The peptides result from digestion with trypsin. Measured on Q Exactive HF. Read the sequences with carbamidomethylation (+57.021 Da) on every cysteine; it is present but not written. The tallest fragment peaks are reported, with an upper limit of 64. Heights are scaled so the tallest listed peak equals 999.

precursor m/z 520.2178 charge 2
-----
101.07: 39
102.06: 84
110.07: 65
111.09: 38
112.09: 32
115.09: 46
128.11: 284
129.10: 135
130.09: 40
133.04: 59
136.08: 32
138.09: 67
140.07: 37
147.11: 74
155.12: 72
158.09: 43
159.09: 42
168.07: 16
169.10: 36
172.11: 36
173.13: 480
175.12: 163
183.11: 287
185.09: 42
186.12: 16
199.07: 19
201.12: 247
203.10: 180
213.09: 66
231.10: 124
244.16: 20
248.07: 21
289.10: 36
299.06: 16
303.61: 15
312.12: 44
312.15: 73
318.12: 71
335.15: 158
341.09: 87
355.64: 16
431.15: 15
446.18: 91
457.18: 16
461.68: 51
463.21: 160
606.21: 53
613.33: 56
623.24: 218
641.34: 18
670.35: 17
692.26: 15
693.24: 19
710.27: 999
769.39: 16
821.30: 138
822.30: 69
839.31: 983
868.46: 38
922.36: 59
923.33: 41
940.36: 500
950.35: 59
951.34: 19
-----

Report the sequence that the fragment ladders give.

With a charge of 2+, the precursor at m/z 520.2178 amounts to 1038.421 Da as a neutral molecule.

y series, read from the C-terminus, starting from water plus a proton (19.018):
y1 175.12: +156.10 = R
y2 335.15: +160.03 = C(+57.02)
y3 463.21: +128.06 = Q
y4 623.24: +160.03 = C(+57.02)
y5 710.27: +87.03 = S
y6 839.31: +129.04 = E
y7 940.36: +101.05 = T
Between the last y ion and the whole peptide (MH+): 99.07 = V

The sequence assigned to this spectrum is VTESCQCR, and its computed mass is 1038.422 Da.

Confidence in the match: 0.99
Marked peaks:
101.07  immonium Q
102.06  immonium E
112.09  immonium R-NH3
133.04  immonium C(cam)
158.09  y1-NH3
173.13  a2
175.12  y1
183.11  b2-H2O
201.12  b2
203.10  int(TE-CO)
213.09  int(TE-H2O)
231.10  int(TE)
248.07  int(SC)
289.10  int(CQ)
303.61  y4-NH3^2
312.12  y4^2
312.15  b3-H2O
318.12  y2-NH3
335.15  y2
355.64  y5^2
446.18  y3-NH3
461.68  y7-H2O^2
463.21  y3
606.21  y4-NH3
623.24  y4
692.26  y5-H2O
693.24  y5-NH3
710.27  y5
821.30  y6-H2O
839.31  y6
922.36  y7-H2O
923.33  y7-NH3
940.36  y7